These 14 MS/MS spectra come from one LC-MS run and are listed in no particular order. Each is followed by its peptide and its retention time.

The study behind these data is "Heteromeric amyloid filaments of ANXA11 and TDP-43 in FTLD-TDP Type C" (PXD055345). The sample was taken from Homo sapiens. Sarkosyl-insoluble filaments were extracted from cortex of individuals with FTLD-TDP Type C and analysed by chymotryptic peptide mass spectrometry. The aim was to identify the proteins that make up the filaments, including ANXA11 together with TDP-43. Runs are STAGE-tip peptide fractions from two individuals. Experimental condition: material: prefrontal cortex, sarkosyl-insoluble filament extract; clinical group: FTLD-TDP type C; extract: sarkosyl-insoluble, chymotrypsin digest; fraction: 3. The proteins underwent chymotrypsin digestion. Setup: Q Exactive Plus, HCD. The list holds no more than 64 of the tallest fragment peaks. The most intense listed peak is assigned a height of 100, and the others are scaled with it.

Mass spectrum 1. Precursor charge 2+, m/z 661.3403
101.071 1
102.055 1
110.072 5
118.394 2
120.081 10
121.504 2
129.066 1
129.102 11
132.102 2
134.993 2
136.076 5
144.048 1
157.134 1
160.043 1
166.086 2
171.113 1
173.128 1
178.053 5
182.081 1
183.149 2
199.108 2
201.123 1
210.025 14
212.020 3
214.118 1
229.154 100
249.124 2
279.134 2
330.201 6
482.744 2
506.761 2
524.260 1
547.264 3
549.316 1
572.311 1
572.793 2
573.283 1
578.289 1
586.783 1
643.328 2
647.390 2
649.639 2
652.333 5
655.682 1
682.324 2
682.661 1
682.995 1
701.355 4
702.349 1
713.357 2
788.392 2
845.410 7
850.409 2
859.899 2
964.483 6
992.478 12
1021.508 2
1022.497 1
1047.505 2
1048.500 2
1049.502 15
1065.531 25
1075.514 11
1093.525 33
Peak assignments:
  102.055 imm E
  120.081 imm F
  132.102 y1+
  171.113 internal TP-CO
  199.108 internal TP
  214.118 b2+
  229.154 y2+
  249.124 internal FT
  330.201 y3+
  547.264 b10++
  572.311 b5+
  586.783 b11-H2O++
  652.333 parent-H2O++
  701.355 b6+
  788.392 b7+
  845.410 b8+
  964.483 a9+
  992.478 b9+
  1065.531 a10+
  1075.514 b10-H2O+
  1093.525 b10+
What it could be:
#1 VNRTTESGFTPL: 99%
Elution time: 58.2 minutes

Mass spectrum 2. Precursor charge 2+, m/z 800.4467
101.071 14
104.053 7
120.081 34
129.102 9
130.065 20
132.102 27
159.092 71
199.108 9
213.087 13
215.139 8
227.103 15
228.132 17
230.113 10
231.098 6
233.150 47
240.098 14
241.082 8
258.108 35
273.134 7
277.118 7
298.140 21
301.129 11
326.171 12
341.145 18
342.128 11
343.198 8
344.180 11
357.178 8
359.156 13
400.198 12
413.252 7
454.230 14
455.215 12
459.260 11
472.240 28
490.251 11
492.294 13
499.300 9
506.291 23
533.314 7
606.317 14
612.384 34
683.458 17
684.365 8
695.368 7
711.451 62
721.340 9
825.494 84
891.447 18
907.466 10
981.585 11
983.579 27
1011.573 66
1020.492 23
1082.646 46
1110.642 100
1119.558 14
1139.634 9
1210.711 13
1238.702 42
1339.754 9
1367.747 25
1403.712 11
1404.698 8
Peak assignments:
  101.071 imm Q
  132.102 y1+
  159.092 imm W
  213.087 internal Q[Deamidated]T-H2O
  215.139 y2-H2O+
  228.132 internal VQ
  230.113 internal QQ[Deamidated]-CO
  231.098 internal Q[Deamidated]T
  233.150 y2+
  258.108 internal QQ[Deamidated]
  273.134 internal NW-CO
  301.129 internal NW
  341.145 internal QQ[Deamidated]T-H2O
  344.180 y3-H2O+
  357.178 internal VQQ[Deamidated]
  359.156 internal QQ[Deamidated]T
  400.198 internal VNW
  413.252 b8++
  472.240 y4-H2O+
  490.251 y4+
  499.300 b5+
  506.291 b9++
  612.384 b6+
  683.458 a7+
  711.451 b7+
  825.494 b8+
  983.579 a9+
  1011.573 b9+
  1082.646 a10+
  1110.642 b10+
  1210.711 a11+
  1238.702 b11+
  1339.754 a12+
  1367.747 b12+
What it could be:
#1 ARVTALVNWVQQ[Deamidated]TL: 95%
#2 ARVTALVNWVQ[Deamidated]QTL: 5%
These differ only in where the modification sits.
Elution time: 97.5 minutes

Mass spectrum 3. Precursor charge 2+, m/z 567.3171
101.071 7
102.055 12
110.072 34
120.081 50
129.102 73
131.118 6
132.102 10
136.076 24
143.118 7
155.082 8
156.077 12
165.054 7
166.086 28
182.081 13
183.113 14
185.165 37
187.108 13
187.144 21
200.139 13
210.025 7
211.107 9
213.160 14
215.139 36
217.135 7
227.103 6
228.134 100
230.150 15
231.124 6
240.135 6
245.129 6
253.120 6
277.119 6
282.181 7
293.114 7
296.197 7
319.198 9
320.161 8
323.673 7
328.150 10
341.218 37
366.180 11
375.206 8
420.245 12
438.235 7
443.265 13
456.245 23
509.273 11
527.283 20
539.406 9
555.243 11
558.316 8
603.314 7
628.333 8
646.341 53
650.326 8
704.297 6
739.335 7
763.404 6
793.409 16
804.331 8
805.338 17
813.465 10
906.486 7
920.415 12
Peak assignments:
  102.055 y1-H2O+
  120.081 imm F
  200.139 a2+
  211.107 b2-NH3+
  228.134 b2+
  319.198 y3+
  323.673 y6++
  328.150 internal PET
  341.218 b3+
  420.245 y4+
  456.245 internal PETK
  527.283 internal PETKA
  628.333 y6-H2O+
  646.341 y6+
  793.409 y7+
  906.486 y8+
What it could be:
#1 INLFPETKAT: 90%
Elution time: 72.1 minutes

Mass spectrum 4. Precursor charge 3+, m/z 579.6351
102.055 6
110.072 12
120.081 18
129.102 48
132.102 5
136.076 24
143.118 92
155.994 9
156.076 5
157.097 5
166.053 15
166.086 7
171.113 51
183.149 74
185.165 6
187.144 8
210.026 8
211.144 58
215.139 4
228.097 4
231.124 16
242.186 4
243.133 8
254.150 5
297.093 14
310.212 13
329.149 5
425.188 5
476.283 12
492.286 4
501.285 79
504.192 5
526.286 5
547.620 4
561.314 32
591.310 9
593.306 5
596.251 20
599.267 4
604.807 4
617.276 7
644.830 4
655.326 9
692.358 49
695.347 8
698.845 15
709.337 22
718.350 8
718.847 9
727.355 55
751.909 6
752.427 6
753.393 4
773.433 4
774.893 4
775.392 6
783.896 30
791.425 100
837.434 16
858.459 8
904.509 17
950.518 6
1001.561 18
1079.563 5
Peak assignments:
  102.055 imm E
  143.118 a2+
  166.053 y1+
  171.113 b2+
  297.093 y2+
  425.188 y3+
  596.251 y5+
  604.807 y10++
  655.326 y11++
  698.845 y12++
  709.337 y6+
  718.350 y13-H2O++
  718.847 y13-NH3++
  727.355 y13++
  773.433 y7-CH4SO+
  774.893 y14-H2O++
  775.392 y14-H2O++ isotope
  783.896 y14++
  837.434 y7+
  950.518 y8+
  1079.563 y9+
What it could be:
#1 AVIGSTEELKIGNKMM[Oxidation]: 95%
#2 AVIGSTEELKIGNKM[Oxidation]M: 5%
These differ only in where the modification sits.
Elution time: 62.6 minutes

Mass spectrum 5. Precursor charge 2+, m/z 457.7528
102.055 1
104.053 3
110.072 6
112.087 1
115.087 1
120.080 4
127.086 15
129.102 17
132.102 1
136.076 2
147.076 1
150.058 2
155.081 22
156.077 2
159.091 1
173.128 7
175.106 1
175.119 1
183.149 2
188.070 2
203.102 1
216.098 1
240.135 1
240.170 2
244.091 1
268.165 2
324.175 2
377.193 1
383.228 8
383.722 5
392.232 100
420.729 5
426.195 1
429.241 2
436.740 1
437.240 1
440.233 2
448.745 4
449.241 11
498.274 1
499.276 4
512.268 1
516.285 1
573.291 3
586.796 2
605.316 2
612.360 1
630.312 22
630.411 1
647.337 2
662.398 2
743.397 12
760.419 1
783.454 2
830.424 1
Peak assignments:
  104.053 imm M
  112.087 imm R-NH3
  127.086 a2+
  150.058 y1+
  155.081 b2+
  240.170 a3+
  268.165 b3+
  324.175 y6++
  377.193 y3+
  383.228 b8++
  420.729 y8-NH3++
  429.241 y8++
  448.745 parent-H2O++
  449.241 parent-NH3++
  573.291 y5-NH3+
  630.312 y6-NH3+
  647.337 y6+
  743.397 y7-NH3+
  760.419 y7+
What it could be:
#1 GPLGGRARM: 99%
Elution time: 21.2 minutes

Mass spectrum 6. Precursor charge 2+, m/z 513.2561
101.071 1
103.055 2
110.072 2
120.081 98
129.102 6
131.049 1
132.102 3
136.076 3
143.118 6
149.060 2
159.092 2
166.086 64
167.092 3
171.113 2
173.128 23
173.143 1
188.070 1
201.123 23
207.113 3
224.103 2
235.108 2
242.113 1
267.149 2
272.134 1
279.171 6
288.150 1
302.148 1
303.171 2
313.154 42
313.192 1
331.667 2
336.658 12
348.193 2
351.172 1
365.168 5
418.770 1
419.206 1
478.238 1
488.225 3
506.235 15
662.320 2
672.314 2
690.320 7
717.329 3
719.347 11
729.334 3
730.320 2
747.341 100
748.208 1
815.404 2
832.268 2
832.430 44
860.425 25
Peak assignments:
  120.081 imm F
  143.118 internal GI-CO
  166.086 y1+
  171.113 internal GI
  207.113 internal FS-CO
  224.103 internal PSG-H2O
  235.108 internal FS
  242.113 internal PSG
  272.134 b2+
  279.171 y2+
  302.148 b5++
  336.658 b6-H2O++
  365.168 b7-H2O++
  419.206 b3+
  478.238 a4+
  488.225 b4-H2O+
  506.235 b4+
  672.314 b6-H2O+
  690.320 b6+
  719.347 a7+
  729.334 b7-H2O+
  730.320 b7-NH3+
  747.341 b7+
  832.430 a8+
  860.425 b8+
What it could be:
#1 RDFSPSGIF: 99%
Elution time: 81.7 minutes

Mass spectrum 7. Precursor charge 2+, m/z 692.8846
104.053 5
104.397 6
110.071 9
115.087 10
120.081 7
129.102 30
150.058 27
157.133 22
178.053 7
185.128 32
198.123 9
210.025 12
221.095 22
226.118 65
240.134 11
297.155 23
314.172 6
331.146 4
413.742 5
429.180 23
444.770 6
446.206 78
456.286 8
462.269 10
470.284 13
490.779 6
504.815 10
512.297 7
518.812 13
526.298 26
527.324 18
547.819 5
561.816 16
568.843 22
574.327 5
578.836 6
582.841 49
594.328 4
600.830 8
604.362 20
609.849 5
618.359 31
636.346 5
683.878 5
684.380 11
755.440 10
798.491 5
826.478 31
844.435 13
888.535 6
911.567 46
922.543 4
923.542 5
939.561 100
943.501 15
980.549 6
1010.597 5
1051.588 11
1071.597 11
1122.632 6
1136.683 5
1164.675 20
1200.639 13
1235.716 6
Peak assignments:
  104.053 imm M
  150.058 y1+
  157.133 a2+
  185.128 b2+
  198.123 internal PQ-CO
  221.095 y2+
  226.118 internal PQ
  297.155 internal PQA
  314.172 b3+
  331.146 y3-H2O+
  413.742 b7++
  429.180 y4-NH3+
  446.206 y4+
  470.284 b8++
  518.812 b9++
  574.327 b10-NH3++
  582.841 b10++
  609.849 b11-NH3++
  618.359 b11++
  636.346 y11++
  683.878 parent-H2O++
  826.478 b7+
  844.435 y7+
  911.567 a8+
  922.543 b8-NH3+
  939.561 b8+
  943.501 y8+
  1071.597 y9+
  1136.683 a10+
  1164.675 b10+
  1200.639 y10+
  1235.716 b11+
What it could be:
#1 IAEKVREIPQAM: 99%
Elution time: 48.8 minutes

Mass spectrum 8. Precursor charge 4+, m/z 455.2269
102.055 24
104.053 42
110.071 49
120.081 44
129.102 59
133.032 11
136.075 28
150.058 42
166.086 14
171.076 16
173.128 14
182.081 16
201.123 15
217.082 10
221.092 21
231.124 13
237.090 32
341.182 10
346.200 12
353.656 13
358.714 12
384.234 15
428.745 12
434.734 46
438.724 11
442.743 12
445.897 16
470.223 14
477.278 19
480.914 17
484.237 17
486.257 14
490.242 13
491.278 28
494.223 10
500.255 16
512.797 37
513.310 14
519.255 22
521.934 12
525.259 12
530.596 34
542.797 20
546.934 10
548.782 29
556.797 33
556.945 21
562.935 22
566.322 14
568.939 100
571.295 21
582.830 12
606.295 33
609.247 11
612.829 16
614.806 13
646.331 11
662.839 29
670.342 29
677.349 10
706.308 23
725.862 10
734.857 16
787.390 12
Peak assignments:
  102.055 imm E
  104.053 imm M
  150.058 y1+
  201.123 a2+
  237.090 y2+
  341.182 internal PDK
  353.656 y6++
  434.734 b7++
  470.223 internal PDKE
  491.278 b8++
  494.223 y4+
  530.596 y13+++
  556.797 b9++
  556.945 b14+++
  568.939 y14+++
  609.247 y5+
  662.839 b11++
  706.308 y6+
What it could be:
#1 LDERTPRLMPDKESM: 99%
Elution time: 51.8 minutes

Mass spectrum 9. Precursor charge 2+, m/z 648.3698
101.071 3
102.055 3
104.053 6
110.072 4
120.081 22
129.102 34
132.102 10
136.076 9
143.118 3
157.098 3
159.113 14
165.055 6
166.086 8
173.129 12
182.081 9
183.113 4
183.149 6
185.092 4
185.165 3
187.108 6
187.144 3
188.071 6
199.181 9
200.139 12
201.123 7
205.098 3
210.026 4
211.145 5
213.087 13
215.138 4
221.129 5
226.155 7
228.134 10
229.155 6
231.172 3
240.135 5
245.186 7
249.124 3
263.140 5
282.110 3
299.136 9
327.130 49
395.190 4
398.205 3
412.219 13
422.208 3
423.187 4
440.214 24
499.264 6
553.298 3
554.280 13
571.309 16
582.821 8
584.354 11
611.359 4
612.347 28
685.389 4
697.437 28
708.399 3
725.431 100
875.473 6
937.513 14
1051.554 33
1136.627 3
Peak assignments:
  102.055 imm E
  132.102 y1+
  245.186 y2+
  327.130 internal PDN
  440.214 internal LPDN
  499.264 b4+
  553.298 y5-H2O+
  554.280 y5-NH3+
  571.309 y5+
  582.821 b10++
  584.354 a5+
  612.347 b5+
  697.437 a6+
  708.399 b6-NH3+
  725.431 b6+
  937.513 b8+
  1051.554 b9+
What it could be:
#1 REVNLLPDNLL: 99%
Elution time: 95.7 minutes

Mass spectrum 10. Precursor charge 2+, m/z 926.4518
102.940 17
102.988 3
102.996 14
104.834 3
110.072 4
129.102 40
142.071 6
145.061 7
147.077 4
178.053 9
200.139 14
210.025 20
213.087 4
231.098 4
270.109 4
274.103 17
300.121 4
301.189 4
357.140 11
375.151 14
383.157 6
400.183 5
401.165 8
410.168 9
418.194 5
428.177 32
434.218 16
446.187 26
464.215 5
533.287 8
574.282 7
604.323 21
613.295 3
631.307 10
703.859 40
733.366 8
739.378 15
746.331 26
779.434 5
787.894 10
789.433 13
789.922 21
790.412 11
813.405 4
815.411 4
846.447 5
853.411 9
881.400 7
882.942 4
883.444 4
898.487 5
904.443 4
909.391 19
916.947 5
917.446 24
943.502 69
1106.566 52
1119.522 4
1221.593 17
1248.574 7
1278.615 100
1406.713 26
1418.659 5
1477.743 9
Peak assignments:
  145.061 b2+
  147.077 y1+
  200.139 internal AK
  213.087 internal ET-H2O
  231.098 internal ET
  274.103 b3+
  301.189 internal TAK
  357.140 b4-H2O+
  375.151 b4+
  418.194 a5+
  428.177 b5-H2O+
  434.218 y3+
  446.187 b5+
  464.215 internal KGDY
  533.287 y4+
  574.282 b6+
  604.323 y5+
  613.295 b7-H2O+
  631.307 b7+
  703.859 y12++
  733.366 y6+
  739.378 y13++
  746.331 b8+
  787.894 b15++
  846.447 y7+
  853.411 b16++
  881.400 a9+
  909.391 b9+
  917.446 parent-H2O++
  943.502 y8+
  1106.566 y9+
  1119.522 b11+
  1221.593 y10+
  1248.574 b12+
  1278.615 y11+
  1406.713 y12+
  1477.743 y13+
What it could be:
#1 SGETAKGDYPLEAVRMQ: 99%
Elution time: 63.1 minutes

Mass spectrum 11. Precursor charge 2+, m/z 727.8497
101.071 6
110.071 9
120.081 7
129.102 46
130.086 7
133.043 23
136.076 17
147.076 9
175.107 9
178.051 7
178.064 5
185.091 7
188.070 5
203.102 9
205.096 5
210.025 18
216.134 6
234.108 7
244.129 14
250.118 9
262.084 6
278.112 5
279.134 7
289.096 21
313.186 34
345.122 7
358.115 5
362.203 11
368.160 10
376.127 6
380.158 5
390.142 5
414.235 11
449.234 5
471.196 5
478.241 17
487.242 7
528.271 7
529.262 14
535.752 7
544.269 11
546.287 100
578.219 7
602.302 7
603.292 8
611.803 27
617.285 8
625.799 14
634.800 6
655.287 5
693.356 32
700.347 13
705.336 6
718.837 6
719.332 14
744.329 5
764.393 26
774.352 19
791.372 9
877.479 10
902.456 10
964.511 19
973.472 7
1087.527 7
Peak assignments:
  133.043 a1+
  136.076 imm Y
  205.096 y1+
  262.084 b2+
  368.160 y2+
  478.241 b9-H2O++
  487.242 b9++
  535.752 b10-NH3++
  544.269 b10++
  602.302 b5+
  617.285 b11-NH3++
  625.799 b11++
  718.837 parent-H2O++
  719.332 parent-NH3++
  774.352 b7+
  902.456 b8+
  973.472 b9+
  1087.527 b10+
What it could be:
#1 C[Carbamidomethyl]TRLAGDKANYW: 90%
Elution time: 46.4 minutes

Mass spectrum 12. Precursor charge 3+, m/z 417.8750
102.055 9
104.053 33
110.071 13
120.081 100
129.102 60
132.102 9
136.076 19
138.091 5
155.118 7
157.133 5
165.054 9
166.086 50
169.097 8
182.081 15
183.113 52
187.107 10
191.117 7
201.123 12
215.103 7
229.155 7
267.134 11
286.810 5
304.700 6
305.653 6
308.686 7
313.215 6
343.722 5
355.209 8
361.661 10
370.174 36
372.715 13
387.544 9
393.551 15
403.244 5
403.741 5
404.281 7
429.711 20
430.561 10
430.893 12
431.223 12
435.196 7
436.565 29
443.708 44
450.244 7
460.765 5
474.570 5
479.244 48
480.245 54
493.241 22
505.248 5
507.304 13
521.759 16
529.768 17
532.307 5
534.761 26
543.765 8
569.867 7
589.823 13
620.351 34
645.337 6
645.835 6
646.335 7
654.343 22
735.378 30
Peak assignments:
  102.055 imm E
  110.071 imm H
  120.081 imm F
  166.086 y1+
  267.134 y2+
  305.653 b4++
  361.661 b5-NH3++
  370.174 b5++
  435.196 b6-NH3++
  443.708 b6++
  493.241 b7++
  534.761 b8-H2O++
  543.765 b8++
What it could be:
#1 RRC[Carbamidomethyl]HEFVTF: 99%
Elution time: 45.3 minutes

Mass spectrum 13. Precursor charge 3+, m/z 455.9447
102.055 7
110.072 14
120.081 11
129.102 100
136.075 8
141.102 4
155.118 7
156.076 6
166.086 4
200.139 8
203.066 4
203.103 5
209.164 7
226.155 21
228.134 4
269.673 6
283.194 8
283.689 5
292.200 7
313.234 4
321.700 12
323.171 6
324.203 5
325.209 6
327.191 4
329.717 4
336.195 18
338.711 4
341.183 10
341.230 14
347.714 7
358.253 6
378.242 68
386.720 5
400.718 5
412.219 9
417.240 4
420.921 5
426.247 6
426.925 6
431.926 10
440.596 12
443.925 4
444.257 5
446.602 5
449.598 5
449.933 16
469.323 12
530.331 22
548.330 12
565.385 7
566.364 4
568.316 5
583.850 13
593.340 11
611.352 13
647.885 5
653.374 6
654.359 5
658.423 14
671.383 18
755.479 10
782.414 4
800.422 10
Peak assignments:
  102.055 imm E
  200.139 b2+
  329.717 y5++
  341.183 internal PKD
  378.242 y6++
  412.219 internal APKD
  530.331 y4+
  548.330 y9++
  583.850 y10++
  593.340 b6-H2O+
  611.352 b6+
  658.423 y5+
  755.479 y6+
What it could be:
#1 AKAPKDPKLREL: 99%
Elution time: 21.9 minutes

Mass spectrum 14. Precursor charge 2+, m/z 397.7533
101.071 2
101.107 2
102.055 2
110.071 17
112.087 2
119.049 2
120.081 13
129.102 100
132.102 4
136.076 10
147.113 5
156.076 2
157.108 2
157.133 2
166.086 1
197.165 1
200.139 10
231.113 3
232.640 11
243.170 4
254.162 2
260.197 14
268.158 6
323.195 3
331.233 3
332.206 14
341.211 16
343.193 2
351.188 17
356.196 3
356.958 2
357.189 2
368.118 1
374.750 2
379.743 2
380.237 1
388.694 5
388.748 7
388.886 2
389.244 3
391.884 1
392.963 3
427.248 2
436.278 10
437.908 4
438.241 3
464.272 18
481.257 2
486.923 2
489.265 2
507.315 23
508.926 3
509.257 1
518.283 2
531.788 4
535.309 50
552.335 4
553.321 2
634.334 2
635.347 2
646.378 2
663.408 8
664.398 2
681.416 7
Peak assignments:
  101.107 imm K
  110.071 imm H
  112.087 imm R-NH3
  132.102 y1+
  232.640 b4++
  243.170 y2-NH3+
  260.197 y2+
  268.158 b5++
  323.195 a3+
  331.233 y3+
  332.206 b6++
  351.188 b3+
  388.748 parent-H2O++
  389.244 parent-NH3++
  436.278 a4+
  464.272 b4+
  507.315 a5+
  518.283 b5-NH3+
  535.309 b5+
  646.378 b6-NH3+
  663.408 b6+
What it could be:
#1 RGHLAKI: 95%
Elution time: 20.3 minutes